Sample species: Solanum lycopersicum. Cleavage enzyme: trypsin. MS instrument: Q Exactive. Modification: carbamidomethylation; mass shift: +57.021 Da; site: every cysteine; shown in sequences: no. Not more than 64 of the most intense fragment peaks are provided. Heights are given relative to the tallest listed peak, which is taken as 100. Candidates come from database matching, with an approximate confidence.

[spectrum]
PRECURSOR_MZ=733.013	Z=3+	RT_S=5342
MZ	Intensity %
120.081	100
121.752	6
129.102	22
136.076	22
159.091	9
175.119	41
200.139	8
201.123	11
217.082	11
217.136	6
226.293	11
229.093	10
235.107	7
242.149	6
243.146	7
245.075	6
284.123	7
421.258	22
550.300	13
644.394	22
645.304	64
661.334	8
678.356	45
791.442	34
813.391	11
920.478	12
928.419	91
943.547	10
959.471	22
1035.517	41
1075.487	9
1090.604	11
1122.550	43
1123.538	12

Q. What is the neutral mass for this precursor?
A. Take the m/z, subtract 1.00728, multiply what remains by 3, and you get 2196.017 Da.

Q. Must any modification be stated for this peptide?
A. Modifications to report: none.

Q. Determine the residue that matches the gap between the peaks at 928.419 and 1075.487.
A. The peaks are 147.068 apart, matching phenylalanine (F) with residue mass 147.068.

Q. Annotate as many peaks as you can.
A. y1 (175.119) | y3 (421.258) | y4 (550.300) | y5 (678.356) | y6 (791.442) | y7 (920.478) | y8 (1035.517) | y9 (1122.550) | b3++ (201.123) | b5 (645.304) | b7 (813.391) | b8 (928.419) | b9 (1075.487) | y5-NH3 (661.334) | a2 (217.136) | internal ED-CO (217.082) | internal FS (235.107) | internal LQ (242.149) | internal ED (245.075) | internal DPA (284.123) | F immonium (120.081)

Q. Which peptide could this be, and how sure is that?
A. MLREDPADFSDELQEFVR
Chance of being right: 99%

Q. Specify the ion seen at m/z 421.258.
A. What appears at m/z 421.258 is y3, namely the last 3 residues (FVR), charge 1+.

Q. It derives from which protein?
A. Pentacotripeptide-repeat region of PRORP domain-containing protein (LOC101257545, A0A3Q7FKM6), residues 521 to 538.

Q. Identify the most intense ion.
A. The ion F immonium gives the peak at m/z 120.081; it corresponds to the immonium ion of phenylalanine.